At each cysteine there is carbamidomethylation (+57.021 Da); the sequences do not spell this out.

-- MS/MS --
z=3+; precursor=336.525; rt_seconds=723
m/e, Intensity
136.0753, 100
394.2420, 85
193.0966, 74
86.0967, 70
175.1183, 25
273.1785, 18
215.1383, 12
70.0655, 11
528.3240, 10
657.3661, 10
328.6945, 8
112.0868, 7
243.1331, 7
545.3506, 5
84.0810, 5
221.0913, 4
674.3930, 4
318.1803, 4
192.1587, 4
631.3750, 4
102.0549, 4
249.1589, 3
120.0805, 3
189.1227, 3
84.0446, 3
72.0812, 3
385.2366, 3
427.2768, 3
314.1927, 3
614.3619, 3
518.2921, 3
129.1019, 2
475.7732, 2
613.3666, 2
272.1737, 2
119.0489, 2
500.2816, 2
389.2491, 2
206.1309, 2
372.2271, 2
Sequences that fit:
  GYIETLRR (prob. 99%)
Modified residues: none
Molecular formula: C44H74N14O13
Explained intensity: 88%
From protein: Keratin type II (Krt83, Q61726)
Species: Mus musculus
Precursor neutral mass: 1006.553 Da
Termini: one end was not made by the enzyme
Order not shown by the fragments: T5-R7
Fragment assignments: 84.0446: Imm-E-H2O | 86.0967: Imm-L/I | 102.0549: Imm-E | 112.0868: Imm-R-NH3 | 136.0753: Imm-Y | 175.1183: y1 | 193.0966: a2 | 215.1383: int(TL) | 221.0913: b2 | 243.1331: int(IE) | 273.1785: y4^2+ | 314.1927: y2-NH3 | 328.6945: y5-H2O^2+ | 385.2366: y6-H2O^2+ | 394.2420: y6^2+ | 427.2768: y3-NH3 | 475.7732: y7^2+ | 500.2816: int(ETLR) | 528.3240: y4-NH3 | 545.3506: y4 | 657.3661: y5-NH3 | 674.3930: y5

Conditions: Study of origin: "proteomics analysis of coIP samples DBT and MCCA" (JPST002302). Sample source (organism): Mus musculus. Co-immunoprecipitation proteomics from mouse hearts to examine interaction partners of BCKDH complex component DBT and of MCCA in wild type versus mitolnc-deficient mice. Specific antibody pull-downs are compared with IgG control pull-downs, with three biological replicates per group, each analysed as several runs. Sample details: treatment: anti-MCCA antibody pull-down. Digestion was done with trypsin. Spectra were recorded on Q Exactive using HCD fragmentation.